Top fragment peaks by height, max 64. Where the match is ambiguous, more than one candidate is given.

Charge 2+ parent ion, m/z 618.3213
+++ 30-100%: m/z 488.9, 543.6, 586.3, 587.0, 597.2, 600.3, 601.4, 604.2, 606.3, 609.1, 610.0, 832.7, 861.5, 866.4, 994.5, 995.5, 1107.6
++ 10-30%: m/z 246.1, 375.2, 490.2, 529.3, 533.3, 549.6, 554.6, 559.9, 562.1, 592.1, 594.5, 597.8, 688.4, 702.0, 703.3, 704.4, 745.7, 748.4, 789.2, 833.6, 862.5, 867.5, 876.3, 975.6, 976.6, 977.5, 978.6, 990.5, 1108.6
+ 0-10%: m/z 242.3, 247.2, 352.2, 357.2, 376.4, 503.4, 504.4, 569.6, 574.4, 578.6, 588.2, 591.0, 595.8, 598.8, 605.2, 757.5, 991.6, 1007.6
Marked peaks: 246.1 = y2 +AR, 375.2 = y3 +E, 490.2 = y4 +D, 604.2 = y5 +N, 703.3 = y6 +V, 866.4 = y7 +Y, 994.5 = y8 +Q, 1107.6 = y9 +I, 554.6 = y9(2+), 242.3 = b2 +KI, 533.3 = b4 +QY, 861.5 = b7 +VND, 990.5 = b8 +E, 357.2 = y3-H2O, 977.5 = y8-NH3, 609.1 = prec-H2O(2+), 376.4 = y3 M+1, 605.2 = y5 M+1, 704.4 = y6 M+1, 862.5 = b7 M+1, 867.5 = y7 M+1, 978.6 = y8-NH3 M+1, 991.6 = b8 M+1, 995.5 = y8 M+1, 1108.6 = y9 M+1
Possible sequences:
1. KIQYVNDEAR (near certain)
Elemental formula: C53H86N16O18
Calculated mass: 1234.6306 Da
Error: -2.1 ppm
Observed mass: 1234.628 Da
Residues the ladder does not order: A9-R10

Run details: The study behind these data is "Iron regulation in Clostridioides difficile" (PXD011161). Organism of origin: Clostridioides difficile 050-P50-2011. Conditions of this sample: material: cells (cytoplasmic proteome); genotype: wild type; treatment: low iron; dose: 0.2 µM iron; time: exponential growth phase; medium: Clostridium difficile minimal medium (CDMM). Proteins were proteolysed with trypsin. Fragmentation: CID; instrument: LTQ Orbitrap Elite. Low-resolution MS/MS; allow 0.5 m/z on fragment masses.